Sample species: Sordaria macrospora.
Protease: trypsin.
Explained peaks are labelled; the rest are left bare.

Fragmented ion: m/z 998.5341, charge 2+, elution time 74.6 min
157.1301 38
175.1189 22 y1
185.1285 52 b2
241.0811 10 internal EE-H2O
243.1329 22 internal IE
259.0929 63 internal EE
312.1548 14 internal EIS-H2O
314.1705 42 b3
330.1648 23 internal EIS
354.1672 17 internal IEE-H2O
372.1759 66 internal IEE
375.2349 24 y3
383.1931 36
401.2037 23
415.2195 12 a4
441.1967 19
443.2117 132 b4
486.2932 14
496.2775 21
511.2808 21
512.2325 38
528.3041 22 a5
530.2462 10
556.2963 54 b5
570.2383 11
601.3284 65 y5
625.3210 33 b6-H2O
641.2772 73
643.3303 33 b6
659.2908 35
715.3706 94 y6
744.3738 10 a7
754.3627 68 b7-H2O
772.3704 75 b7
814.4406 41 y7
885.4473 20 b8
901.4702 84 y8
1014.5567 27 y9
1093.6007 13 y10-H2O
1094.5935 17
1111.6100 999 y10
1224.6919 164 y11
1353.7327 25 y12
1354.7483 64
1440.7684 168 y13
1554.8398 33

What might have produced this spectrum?
AIEEISELPISVNPETVR, probability 0.99

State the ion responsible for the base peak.
m/z 1111.6100 is y10: the last 10 residues (PISVNPETVR), charge 1+.

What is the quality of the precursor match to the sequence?
Calculated m/z 998.5335 implies an error of +0.6 ppm.

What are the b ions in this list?
b2, b3, b4, b5, b6, b7 and b8.